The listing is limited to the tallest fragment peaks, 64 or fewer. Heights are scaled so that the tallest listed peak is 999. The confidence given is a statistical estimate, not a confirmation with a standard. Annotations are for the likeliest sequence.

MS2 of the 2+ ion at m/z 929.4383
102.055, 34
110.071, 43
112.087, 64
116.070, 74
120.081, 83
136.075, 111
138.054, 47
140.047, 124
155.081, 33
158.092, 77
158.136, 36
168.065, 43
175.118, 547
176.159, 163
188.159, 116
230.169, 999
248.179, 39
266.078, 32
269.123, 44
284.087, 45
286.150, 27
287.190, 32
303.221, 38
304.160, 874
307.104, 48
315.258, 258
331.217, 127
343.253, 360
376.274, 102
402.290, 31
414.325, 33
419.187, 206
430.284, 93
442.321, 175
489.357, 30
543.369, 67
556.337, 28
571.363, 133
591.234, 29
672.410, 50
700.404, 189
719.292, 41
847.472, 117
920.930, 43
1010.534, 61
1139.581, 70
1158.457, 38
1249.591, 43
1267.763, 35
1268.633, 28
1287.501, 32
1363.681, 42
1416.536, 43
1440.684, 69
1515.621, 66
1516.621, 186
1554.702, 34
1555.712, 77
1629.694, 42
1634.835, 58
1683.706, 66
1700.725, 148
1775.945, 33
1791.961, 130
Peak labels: {"175.118": "y1 +R", "304.160": "y2 +E", "419.187": "y3 +D", "591.234": "y5 +GD", "719.292": "y6 +Q", "1158.457": "y9 +FYE", "1287.501": "y10 +E", "1416.536": "y11 +E", "1515.621": "y12 +V", "343.253": "b1 +[+229.1629]-I", "442.321": "b2 +V", "571.363": "b3 +E", "700.404": "b4 +E", "847.472": "b5 +F", "1010.534": "b6 +Y", "1139.581": "b7 +E", "1554.702": "b11", "158.092": "y1-NH3", "286.150": "y2-H2O", "315.258": "a1", "414.325": "a2", "543.369": "a3", "672.410": "a4", "920.930": "prec-NH3 2+", "102.055": "Imm-E", "112.087": "Imm-R-NH3", "120.081": "Imm-F", "136.075": "Imm-Y", "230.169": "whole tag"}
Suggested sequence: [+229.1629]-IVEEFYEQGDDER
Assignment confidence: confident, 99%
Molecular formula: C78[13C]4H121N18[15N]O30; Error: -0.6 ppm; Bond coverage: 11 of 12; Protein match: PDEase domain-containing protein (NEMVEDRAFT_v1g97137, A7RXZ4); Species: Nematostella vectensis; Precursor neutral mass: 1856.862 Da

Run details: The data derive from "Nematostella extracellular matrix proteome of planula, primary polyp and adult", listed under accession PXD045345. Origin (species): Nematostella vectensis. Experimental condition: material: decellularized mesoglea (extracellular matrix). Cleaved with trypsin. MS/MS acquired on Q Exactive.